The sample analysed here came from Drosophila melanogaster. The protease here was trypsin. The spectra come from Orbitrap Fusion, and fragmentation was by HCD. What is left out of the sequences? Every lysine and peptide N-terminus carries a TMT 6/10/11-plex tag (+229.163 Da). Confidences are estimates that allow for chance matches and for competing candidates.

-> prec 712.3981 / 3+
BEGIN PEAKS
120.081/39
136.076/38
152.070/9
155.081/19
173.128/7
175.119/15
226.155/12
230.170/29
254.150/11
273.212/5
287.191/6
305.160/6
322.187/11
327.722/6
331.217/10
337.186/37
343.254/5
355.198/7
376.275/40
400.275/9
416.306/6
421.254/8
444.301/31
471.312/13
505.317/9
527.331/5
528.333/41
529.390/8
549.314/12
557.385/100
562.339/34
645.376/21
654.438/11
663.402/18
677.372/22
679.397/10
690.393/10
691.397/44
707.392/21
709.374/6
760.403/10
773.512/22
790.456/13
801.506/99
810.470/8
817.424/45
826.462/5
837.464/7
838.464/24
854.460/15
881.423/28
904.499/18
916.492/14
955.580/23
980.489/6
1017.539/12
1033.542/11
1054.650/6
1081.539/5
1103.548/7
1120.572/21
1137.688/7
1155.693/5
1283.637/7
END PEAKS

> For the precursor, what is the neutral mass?
Subtract 1.00728 from the m/z and multiply the result by 3: 2134.172 Da.

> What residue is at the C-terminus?
K (lysine).

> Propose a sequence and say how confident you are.
TLLPFPGVTVGDM[Oxidation]GEK, 99%

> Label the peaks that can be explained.
376.275 y1, 505.317 y2, 562.339 y3, 709.374 y4, 881.423 y6, 980.489 y7, 1081.539 y8, 331.217 b1, 444.301 b2, 557.385 b3, 654.438 b4, 801.506 b5, 955.580 b7, 1054.650 b8, 1155.693 b9, 645.376 y4-CH4SO, 760.403 y5-CH4SO, 817.424 y6-CH4SO, 916.492 y7-CH4SO, 1017.539 y8-CH4SO, 1137.688 b9-H2O, 416.306 a2, 529.390 a3, 773.512 a5, 155.081 int PG, 254.150 int PGV, 355.198 int PGVT, 120.081 imm. F, 230.170 intact tag